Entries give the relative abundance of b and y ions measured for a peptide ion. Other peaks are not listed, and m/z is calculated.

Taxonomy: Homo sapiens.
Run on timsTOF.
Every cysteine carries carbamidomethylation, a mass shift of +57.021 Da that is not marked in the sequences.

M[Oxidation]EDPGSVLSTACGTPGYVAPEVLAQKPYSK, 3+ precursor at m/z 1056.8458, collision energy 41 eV
277.085	76	b2
392.112	57	b3
494.261	73	y4
622.356	53	y5
633.218	35	b6
732.287	92	b7
821.452	41	y7
845.371	19	b8
873.975	82	y16++
924.499	60	y17++
932.403	12	b9
934.536	100	y8
953.009	58	y18++
1033.604	23	y9
1104.488	25	b11
1119.067	79	y21++
1259.699	12	y11
1389.213	36	y27++
1429.805	21	y13

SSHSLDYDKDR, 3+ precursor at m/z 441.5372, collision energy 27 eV
418.241	47	y3
453.185	54	b8++
462.725	94	y7++
512.246	83	b5
533.268	100	y4
627.273	29	b6
696.331	41	y5
811.358	64	y6
1011.474	50	y8

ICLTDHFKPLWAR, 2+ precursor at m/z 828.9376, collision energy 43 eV
274.122	64	b2
387.206	45	b3
432.235	9	y3
545.319	41	y4
603.281	47	b5
642.372	86	y5
740.340	52	b6
770.467	100	y6
887.408	53	b7
917.536	60	y7
1015.503	35	b8
1054.594	25	y8

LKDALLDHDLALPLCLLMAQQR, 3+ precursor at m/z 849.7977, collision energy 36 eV
303.178	3	y2
431.236	18	y3
502.273	20	y4
510.260	22	y8++
541.334	28	b5
567.811	27	b10++
603.330	56	b11++
615.328	100	y10++
633.314	50	y5
659.872	45	b12++
671.870	21	y11++
708.398	27	b13++
746.398	14	y6
764.940	22	b14++
769.445	20	b7
844.956	23	b15++
859.482	11	y7
901.498	22	b16++
906.504	10	b8
958.040	25	b17++
1019.513	50	y8
1021.531	6	b9
1023.560	15	b18++
1059.078	18	b19++
1132.597	14	y9
1205.652	28	b11
1229.649	3	y10
1318.737	6	b12

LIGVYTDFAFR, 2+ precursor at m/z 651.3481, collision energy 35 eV
284.197	69	b3
383.265	99	b4
540.293	100	y4
655.320	24	y5
756.367	53	y6
762.403	69	b7
919.431	93	y7
1018.499	10	y8
1075.521	41	y9
1188.605	23	y10

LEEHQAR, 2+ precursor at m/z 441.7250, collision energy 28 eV
243.134	48	b2
246.156	25	y2
374.215	54	y3
509.235	100	b4
511.274	24	y4
640.316	28	y5
769.359	60	y6

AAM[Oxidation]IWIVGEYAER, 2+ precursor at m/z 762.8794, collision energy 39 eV
290.117	44	b3
403.201	79	b4
589.280	45	b5
667.305	37	y5
702.364	64	b6
724.326	100	y6
801.433	58	b7
823.394	34	y7
858.454	64	b8
936.479	67	y8
1122.558	47	y9

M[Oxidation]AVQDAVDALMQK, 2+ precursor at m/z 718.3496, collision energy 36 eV
275.171	51	y2
318.148	100	b3
406.212	36	y3
446.207	76	b4
519.296	92	y4
561.234	69	b5
590.333	30	y5
632.271	44	b6
705.360	80	y6
731.339	32	b7
804.428	54	y7
846.366	28	b8
875.466	44	y8
917.403	25	b9
990.492	66	y9
1118.551	33	y10
1217.620	69	y11

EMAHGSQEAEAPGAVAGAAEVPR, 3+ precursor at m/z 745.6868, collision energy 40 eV
272.172	18	y2
371.240	48	y3
435.674	28	b8++
469.186	28	b4
471.193	20	b9++
500.283	43	y4
526.208	20	b5
535.714	28	b10++
547.801	40	y12++
571.233	32	b11++
571.320	14	y5
583.320	29	y13++
613.240	27	b6
619.759	27	b12++
642.357	19	y6
648.270	24	b13++
683.788	21	b14++
699.378	100	y7
733.322	6	b15++
741.298	29	b7
768.841	40	b16++
770.416	82	y8
797.352	18	b17++
869.484	22	y9
870.341	21	b8
940.521	23	y10
941.378	12	b9
952.466	11	y20++
997.543	18	y11
1053.505	17	y22++
1070.421	27	b10
1094.595	42	y12
1141.458	38	b11
1165.632	19	y13

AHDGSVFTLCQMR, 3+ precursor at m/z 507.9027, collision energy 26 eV
306.159	64	y2
357.664	63	b7++
408.188	71	b8++
434.218	37	y3
468.184	78	b5
567.252	66	b6
594.249	90	y4
608.774	58	b11++
707.333	91	y5
714.321	50	b7
808.380	100	y6
815.368	62	b8
955.449	50	y7

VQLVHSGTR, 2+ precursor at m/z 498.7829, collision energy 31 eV
333.188	50	y3
341.218	43	b3
420.220	34	y4
557.279	100	y5
656.347	58	y6
769.432	54	y7
822.447	31	b8
897.490	36	y8

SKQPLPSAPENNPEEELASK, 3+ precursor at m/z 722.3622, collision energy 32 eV
305.182	39	y3
344.193	54	b3
451.727	70	y8++
547.309	13	y5
554.330	33	b5
575.299	20	b11++
630.291	49	y11++
632.320	82	b12++
651.382	42	b6
676.351	34	y6
678.818	78	y12++
714.336	44	y13++
738.414	37	b7
757.852	50	y14++
805.394	31	y7
806.378	65	y15++
809.452	62	b8
809.889	43	b15++
902.447	57	y8
911.447	39	y17++
1016.490	38	y9
1035.547	45	b10
1130.532	40	y10
1149.590	100	b11
1259.575	8	y11